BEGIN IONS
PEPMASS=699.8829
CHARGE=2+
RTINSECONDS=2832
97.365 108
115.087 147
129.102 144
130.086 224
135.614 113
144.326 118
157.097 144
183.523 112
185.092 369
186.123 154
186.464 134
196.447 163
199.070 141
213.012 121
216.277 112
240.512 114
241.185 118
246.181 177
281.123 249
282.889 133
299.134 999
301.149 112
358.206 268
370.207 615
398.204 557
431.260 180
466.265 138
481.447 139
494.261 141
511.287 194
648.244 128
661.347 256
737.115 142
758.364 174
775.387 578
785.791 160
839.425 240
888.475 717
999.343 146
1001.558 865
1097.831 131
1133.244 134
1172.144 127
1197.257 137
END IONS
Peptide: PSNVLINTEGQVK
Estimated confidence: 99%
Could also be: none
PTMs: none | Elemental formula: C60H103N17O21 | Calculated mass: 1397.7514 Da | Precursor error: -0.1 ppm | Intensity explained: 65% | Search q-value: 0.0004 | Source protein: mitogen-activated protein kinase kinase (MAP2K6, A0A671YP87) | Protein's organism: Sparus aurata | Neutral mass: 1397.751 Da | Order not shown by the fragments: P1-S2, T8-E9, G10-Q11, V12-K13
Ions assigned:
- b3, 299.134
- y9, 1001.558
- y8, 888.475
- a4, 370.207
- y7, 775.387
- b4, 398.204
- b2, 185.092
- y6, 661.347
- b3-H2O, 281.123
- y1-NH3, 130.086
- b5, 511.287
- y4, 431.260
- y2, 246.181
- y7-NH3, 758.364
- a2, 157.097
- y1-H2O, 129.102
- b5-NH3, 494.261
- int(SNV), 301.149

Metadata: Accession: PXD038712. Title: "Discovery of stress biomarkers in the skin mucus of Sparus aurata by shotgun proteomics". The sample was taken from Sparus aurata. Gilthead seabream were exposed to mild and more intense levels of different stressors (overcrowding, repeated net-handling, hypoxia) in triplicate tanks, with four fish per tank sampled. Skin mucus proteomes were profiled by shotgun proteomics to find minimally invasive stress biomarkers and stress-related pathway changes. The sample: material: skin mucus; treatment: hypoxia. Protein cleavage by trypsin. Tandem mass spectra were obtained on Q Exactive.